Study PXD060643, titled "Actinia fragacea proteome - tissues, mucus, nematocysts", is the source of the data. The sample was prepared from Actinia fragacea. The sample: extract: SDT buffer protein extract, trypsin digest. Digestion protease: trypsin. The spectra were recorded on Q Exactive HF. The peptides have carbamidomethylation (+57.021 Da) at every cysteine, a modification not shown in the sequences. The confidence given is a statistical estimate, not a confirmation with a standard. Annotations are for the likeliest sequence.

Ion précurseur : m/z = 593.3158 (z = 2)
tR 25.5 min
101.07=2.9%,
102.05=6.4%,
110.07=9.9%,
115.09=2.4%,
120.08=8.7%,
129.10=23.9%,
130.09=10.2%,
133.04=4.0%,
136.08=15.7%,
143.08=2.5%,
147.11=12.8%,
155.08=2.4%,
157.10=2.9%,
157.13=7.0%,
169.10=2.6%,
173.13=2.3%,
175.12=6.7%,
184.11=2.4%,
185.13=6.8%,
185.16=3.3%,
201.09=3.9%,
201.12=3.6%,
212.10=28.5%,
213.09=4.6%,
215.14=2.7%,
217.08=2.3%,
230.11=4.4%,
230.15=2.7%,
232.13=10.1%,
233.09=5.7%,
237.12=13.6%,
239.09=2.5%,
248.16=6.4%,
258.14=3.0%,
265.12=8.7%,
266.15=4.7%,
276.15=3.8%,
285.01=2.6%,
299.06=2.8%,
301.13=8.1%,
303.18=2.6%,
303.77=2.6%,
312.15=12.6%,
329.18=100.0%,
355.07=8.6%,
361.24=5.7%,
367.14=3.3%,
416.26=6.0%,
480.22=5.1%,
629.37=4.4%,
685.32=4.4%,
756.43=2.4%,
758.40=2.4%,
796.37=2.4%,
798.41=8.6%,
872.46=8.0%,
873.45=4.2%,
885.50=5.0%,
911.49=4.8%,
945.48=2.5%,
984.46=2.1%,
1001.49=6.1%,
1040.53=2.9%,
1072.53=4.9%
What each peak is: Q immonium 101.07 | E immonium 102.05 | a2 157.13 | y1 175.12 | b2 185.13 | y2 303.18 | y3 416.26 | y5 629.37 | y6 758.40 | y7 872.46 | y8-NH3 984.46 | y8 1001.49 | y9 1072.53
Assignment: LAENENVLQR
Certainty: 90%
Calculated mass: 1184.6149 Da
Error: +1.8 ppm
Matched intensity: 14%
Bonds covered: 8 of 9
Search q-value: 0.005
Measured neutral mass: 1184.617 Da
Specificity: one end was not made by the enzyme
Stretches of unproven order: N6-V7